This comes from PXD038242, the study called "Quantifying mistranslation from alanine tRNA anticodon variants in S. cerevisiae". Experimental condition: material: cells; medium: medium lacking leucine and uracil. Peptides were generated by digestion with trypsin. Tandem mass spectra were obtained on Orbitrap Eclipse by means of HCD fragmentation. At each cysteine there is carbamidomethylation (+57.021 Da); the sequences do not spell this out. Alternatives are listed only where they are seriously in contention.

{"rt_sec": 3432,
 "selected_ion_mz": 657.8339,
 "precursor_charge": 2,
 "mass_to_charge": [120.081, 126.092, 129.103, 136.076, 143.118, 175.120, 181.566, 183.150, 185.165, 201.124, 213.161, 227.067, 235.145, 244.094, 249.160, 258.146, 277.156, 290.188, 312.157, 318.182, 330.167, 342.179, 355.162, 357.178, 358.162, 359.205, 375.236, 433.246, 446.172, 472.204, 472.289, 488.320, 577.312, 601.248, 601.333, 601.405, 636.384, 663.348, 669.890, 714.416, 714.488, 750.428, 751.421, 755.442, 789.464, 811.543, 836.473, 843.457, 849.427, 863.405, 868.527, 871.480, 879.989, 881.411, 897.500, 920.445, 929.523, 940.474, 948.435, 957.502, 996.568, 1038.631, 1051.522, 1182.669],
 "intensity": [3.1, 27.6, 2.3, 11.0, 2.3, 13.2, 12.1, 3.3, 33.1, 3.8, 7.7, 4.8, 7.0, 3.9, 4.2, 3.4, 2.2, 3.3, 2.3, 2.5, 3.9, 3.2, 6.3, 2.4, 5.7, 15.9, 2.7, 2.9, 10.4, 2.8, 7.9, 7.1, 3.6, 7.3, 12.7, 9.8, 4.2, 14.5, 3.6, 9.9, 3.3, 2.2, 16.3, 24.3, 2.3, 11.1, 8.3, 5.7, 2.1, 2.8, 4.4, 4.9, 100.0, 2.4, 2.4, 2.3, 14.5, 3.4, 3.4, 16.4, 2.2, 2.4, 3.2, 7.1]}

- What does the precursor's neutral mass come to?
  Subtract 1.00728 from the m/z and multiply the result by 2: 1313.653 Da.

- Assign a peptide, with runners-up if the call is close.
  * [+42.0106]-SDINEIEIPSR (0.99)

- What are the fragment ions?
  175.120 y1 +R; 359.205 y3 +PS; 472.289 y4 +I; 601.333 y5 +E; 714.416 y6 +I; 843.457 y7 +E; 957.502 y8 +N; 358.162 b3 +[+42.0106]-SDI; 472.204 b4 +N; 601.248 b5 +E; 342.179 y3-NH3; 940.474 y8-NH3; 227.067 b2-H2O; 330.167 a3; 357.178 internal INE